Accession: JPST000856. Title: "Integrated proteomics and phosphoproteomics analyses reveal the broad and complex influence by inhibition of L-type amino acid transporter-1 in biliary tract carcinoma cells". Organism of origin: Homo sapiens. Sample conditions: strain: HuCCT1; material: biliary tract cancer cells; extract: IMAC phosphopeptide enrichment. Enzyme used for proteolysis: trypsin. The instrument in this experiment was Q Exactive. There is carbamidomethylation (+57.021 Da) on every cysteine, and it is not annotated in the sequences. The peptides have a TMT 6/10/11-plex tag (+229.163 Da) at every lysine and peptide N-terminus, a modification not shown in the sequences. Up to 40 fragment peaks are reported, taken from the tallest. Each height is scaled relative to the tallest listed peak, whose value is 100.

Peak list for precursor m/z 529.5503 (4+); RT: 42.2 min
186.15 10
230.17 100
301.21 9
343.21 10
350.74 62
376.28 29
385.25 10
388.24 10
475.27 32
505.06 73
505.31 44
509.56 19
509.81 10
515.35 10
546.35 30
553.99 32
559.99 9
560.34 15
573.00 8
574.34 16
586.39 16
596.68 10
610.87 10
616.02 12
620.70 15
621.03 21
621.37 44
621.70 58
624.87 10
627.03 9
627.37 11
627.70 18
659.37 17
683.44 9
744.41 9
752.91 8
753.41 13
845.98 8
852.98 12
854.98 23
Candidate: ASSVSTKES[+79.9663]PARK
Confidence: 99%
PTMs: phosphorylation on S9; Mass error: +0.7 ppm; Bonds covered: 8 of 12; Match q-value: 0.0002; Protein: Treacle protein (TCOF1, Q13428); Organism: Homo sapiens; Order taken from the database: S5-K7, P10-R12
Assignments:
230.17  intact tag
505.06  precursor-98(4+)
350.74  y4(2+)
505.31  precursor-98(4+) isotope
475.27  b3
546.35  a4
376.28  y1
659.37  b9-98(2+)
586.39  y3-17
574.34  b4
560.34  b7(2+)
385.25  y5-98(2+)
624.87  b8(2+)
388.24  b2
515.35  y2-17
301.21  b1
744.41  b6-18
683.44  y4-17